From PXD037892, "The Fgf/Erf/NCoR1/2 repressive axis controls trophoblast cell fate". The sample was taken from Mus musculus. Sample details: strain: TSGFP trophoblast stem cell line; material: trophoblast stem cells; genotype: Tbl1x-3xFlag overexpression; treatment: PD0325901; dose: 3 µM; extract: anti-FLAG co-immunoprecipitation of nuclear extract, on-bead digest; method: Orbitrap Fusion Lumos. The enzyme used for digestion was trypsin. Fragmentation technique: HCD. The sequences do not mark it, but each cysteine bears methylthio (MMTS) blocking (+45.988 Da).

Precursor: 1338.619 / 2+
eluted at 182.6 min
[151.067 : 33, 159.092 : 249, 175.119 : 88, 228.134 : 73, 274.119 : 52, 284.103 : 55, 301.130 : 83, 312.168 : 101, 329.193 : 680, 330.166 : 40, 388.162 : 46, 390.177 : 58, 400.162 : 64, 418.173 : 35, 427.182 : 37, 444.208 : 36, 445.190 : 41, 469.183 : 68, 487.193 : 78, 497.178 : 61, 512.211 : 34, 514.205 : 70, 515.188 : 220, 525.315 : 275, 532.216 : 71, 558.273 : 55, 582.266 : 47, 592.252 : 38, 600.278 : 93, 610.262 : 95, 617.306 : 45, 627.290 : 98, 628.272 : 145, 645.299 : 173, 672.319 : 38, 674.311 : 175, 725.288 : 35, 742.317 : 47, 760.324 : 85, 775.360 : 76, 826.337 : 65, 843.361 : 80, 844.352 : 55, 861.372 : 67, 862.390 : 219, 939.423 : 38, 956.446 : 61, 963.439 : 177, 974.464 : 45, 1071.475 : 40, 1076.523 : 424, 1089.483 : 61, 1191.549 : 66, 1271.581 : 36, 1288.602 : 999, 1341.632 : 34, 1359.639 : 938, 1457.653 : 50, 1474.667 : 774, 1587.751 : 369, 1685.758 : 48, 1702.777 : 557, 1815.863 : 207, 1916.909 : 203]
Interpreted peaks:
- imm W, 159.09
- y1, 175.12
- int(NL), 228.13
- int(SW), 274.12
- int(WN), 301.13
- y3-NH3, 312.17
- y3, 329.19
- int(LDT), 330.17
- int(SWN), 388.16
- a4, 390.18
- b4-H2O, 400.16
- b4, 418.17
- int(NLDT), 444.21
- int(DTLD), 445.19
- b5-H2O, 514.21
- b5-NH3, 515.19
- y5, 525.32
- b5, 532.22
- a6, 617.31
- b6-H2O, 627.29
- b6-NH3, 628.27
- b6, 645.30
- y6, 674.31
- b7-H2O, 742.32
- b7, 760.32
- y7, 775.36
- b8-H2O, 843.36
- b8-NH3, 844.35
- b8, 861.37
- y8, 862.39
- b9-H2O, 956.45
- y9, 963.44
- b9, 974.46
- b10-H2O, 1071.48
- y10, 1076.52
- b10, 1089.48
- y11, 1191.55
- y12-NH3, 1271.58
- y12, 1288.60
- y13-H2O, 1341.63
- y13, 1359.64
- y14-NH3, 1457.65
- y14, 1474.67
- y15, 1587.75
- y16-NH3, 1685.76
- y16, 1702.78
- y17, 1815.86
- y18, 1916.91
Putative peptide: SGSWNLDTLDIDAPDLTSTCPVPGR [99%]
Modifications: only the fixed ones | Chemical formula: C113H178N30O41S2 | Calculated monoisotopic mass: 2675.2207 Da | Explained intensity: 91% | Bonds covered: 19 of 24 | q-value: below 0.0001 | Protein: E3 ubiquitin-protein ligase TRIM21 (Trim21, Q62191) | Species: Mus musculus | Precursor neutral mass: 2675.223 Da | Order not fixed by the main ion series: S1-W4, P21-V22, P23-G24